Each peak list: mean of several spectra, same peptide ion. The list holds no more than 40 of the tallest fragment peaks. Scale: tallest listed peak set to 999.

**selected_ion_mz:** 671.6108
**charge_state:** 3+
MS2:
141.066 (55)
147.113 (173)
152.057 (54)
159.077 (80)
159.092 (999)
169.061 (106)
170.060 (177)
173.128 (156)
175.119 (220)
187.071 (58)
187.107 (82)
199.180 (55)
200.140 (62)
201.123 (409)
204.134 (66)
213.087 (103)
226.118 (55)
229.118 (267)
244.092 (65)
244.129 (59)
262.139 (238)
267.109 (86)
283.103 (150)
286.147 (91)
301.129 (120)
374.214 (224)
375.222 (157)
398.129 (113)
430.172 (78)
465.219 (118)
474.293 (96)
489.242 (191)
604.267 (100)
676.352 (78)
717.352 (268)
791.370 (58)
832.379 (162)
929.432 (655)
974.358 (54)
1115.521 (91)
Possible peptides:
1. E(-18.01)GNDFYHEM(+15.99)TDSN(+0.98)VIDK, 99%
Modified residues: cyclisation to pyroglutamate on E1, oxidation on M9 and deamidation on N13; Monoisotopic mass: 2011.8106 Da; Order not shown by the fragments: E1-G2, F5-E8, M9-T10, S12-N13
Peak annotations: [(262.139, "y(2)"), (147.113, "y(1)"), (375.222, "y(3)"), (283.103, "b(3)"), (398.129, "b(4)"), (169.061, "b(2)"), (474.293, "y(4)"), (430.172, "internal-YHE"), (676.352, "y(6)"), (244.129, "y(2)-H2O"), (791.370, "y(7)"), (141.066, "a(2)"), (974.358, "b(8)")]

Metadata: Origin (species): Escherichia coli. How were the ions fragmented? By HCD.